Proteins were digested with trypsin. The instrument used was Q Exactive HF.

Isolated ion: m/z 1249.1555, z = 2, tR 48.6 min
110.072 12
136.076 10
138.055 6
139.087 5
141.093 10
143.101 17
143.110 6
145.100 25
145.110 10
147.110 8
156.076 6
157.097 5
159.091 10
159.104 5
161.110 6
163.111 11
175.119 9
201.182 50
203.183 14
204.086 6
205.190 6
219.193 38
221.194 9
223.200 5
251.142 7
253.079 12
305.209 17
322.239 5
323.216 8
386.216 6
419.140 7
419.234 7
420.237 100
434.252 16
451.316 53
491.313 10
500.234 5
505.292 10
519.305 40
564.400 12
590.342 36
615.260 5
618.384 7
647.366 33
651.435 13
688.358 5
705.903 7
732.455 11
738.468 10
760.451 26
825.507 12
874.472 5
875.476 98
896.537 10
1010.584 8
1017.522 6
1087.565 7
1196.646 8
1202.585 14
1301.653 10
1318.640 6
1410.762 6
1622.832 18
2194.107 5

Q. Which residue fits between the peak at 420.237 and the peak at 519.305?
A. The two peaks differ by 99.068; this matches valine (V), residue mass 99.068.

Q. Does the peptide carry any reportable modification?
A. Yes, modified as follows: an iTRAQ 8-plex tag on the N-terminus and an iTRAQ 8-plex tag on K18.

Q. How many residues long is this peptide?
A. Residue count: 18.

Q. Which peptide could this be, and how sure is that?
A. (itraq8)-DVAGIDPDDVWNASSSLK(itraq8)
Est. probability: 0.99

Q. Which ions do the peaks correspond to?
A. y1 (451.32), y2 (564.40), y3 (651.44), y4 (738.47), y5 (825.51), y6 (896.54), y7 (1010.58), y8 (1196.65), y10 (1410.76), y12 (1622.83), b1 (420.24), b2 (519.31), b3 (590.34), b4 (647.37), b5 (760.45), b6 (875.48), b8 (1087.57), b9 (1202.59), b10 (1301.65), a2 (491.31), a5 (732.46), immonium W (159.09)

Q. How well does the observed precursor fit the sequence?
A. A theoretical m/z of 1249.1552 puts the error at +0.3 ppm.

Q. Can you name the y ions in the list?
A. y1, y2, y3, y4, y5, y6, y7, y8, y10 and y12.

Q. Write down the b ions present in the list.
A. b1, b2, b3, b4, b5, b6, b8, b9 and b10.